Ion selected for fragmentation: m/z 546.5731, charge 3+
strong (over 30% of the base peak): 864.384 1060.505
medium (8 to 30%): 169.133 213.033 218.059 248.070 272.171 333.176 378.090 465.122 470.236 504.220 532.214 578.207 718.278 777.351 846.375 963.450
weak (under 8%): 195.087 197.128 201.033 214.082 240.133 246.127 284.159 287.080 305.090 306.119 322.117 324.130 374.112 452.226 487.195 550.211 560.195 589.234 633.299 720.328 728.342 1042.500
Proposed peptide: SC(+57.02)GC(+57.02)LPVSGSYHGEK
Confidence: 0.99
Monoisotopic mass: 1636.6974 Da; Error: +0.1 ppm; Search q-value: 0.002; Specificity: one end was not made by the enzyme; Residues the ladder does not order: S1-C2, G13-K15
Fragment annotation:
internal-PV-CO	169.13
internal-HG	195.09
internal-PV	197.13
internal-C(+57.02)G	218.06
b2	248.07
internal-PVS	284.16
b3-H2O	287.08
b3	305.09
internal-HGE-H2O	306.12
internal-HGE	324.13
y3	333.18
internal-C(+57.02)GC(+57.02)	378.09
y4-H2O	452.23
b4	465.12
y4	470.24
internal-YHGE	487.20
a5	550.21
b5-H2O	560.20
b5	578.21
y5	633.30
y6	720.33
y7	777.35
y8-H2O	846.38
y8	864.38
y9	963.45
y10-H2O	1042.50
y10	1060.51

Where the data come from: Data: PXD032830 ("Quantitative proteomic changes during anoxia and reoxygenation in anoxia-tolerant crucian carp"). The sample: organism: Carassius carassius. The proteins underwent trypsin digestion. Acquisition was done on Q Exactive.